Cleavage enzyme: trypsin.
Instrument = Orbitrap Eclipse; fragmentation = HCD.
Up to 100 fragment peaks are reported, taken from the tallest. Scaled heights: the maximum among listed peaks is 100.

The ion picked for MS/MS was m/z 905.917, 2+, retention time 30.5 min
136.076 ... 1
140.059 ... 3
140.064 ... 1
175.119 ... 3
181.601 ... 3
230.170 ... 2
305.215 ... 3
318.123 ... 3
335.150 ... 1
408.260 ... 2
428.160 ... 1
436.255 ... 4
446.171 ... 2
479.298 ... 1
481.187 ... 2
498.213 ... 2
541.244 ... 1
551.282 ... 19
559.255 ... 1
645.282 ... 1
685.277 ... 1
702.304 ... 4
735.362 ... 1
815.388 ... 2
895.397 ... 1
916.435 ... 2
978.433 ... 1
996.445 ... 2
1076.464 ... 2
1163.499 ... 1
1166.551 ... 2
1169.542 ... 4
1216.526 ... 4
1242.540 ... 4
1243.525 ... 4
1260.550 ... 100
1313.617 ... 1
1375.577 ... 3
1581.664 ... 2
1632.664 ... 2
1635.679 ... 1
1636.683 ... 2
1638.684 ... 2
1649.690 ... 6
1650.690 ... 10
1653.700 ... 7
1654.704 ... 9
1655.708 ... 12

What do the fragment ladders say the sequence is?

Precursor m/z 905.917, charge 2+, neutral mass 1809.819 Da.

y series, reading in from the C-terminus, initial value water plus a proton (19.018):
y1 175.119: +156.101 = R
y2 335.150: +160.031 = C(+57.02)
y3 498.213: +163.063 = Y
y4 645.282: +147.069 = F
y5 702.304: +57.022 = G
y6 815.388: +113.084 = L/I
y7 916.435: +101.047 = T
y8 1076.464: +160.029 = C(+57.02)
y9 1163.499: +87.035 = S
y10 1260.550: +97.051 = P
y11 1375.577: +115.027 = D
From the final y ion to the full peptide (MH+): 435.25 = M with the terminal +304.21

b series, read from the N-terminus, starting from a proton (1.007):
b1 436.255: +435.248 = M with the terminal +304.21
b2 551.282: +115.027 = D
b4 735.362: +184.080 = a mass that would fit P + S
b5 895.397: +160.035 = C(+57.02)
b6 996.445: +101.048 = T
b8 1166.551: +170.106 = a mass that would fit A + V, or G + L/I
b9 1313.617: +147.066 = F
Last b ion to MH+ minus water: 479.20 = an unresolved gap

For the matched peptide, (tmtpro)-MDPSC(cam)TIGFYC(cam)R, the calculated mass is 1809.817 Da. The masses do not tell L from I, so that choice is not read from the ladders.

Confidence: high, 99%
Annotation:
136.076  imm Y
175.119  y1
305.215  tag ion
318.123  y2-NH3
335.150  y2
408.260  a1
436.255  b1
446.171  int PSC(cam)T
481.187  y3-NH3
498.213  y3
551.282  b2
559.255  int PSC(cam)TI
645.282  y4
685.277  y5-NH3
702.304  y5
735.362  b4
815.388  y6
895.397  b5
916.435  y7
978.433  b6-H2O
996.445  b6
1076.464  y8
1163.499  y9
1166.551  b8
1242.540  y10-H2O
1243.525  y10-NH3
1260.550  y10
1313.617  b9
1375.577  y11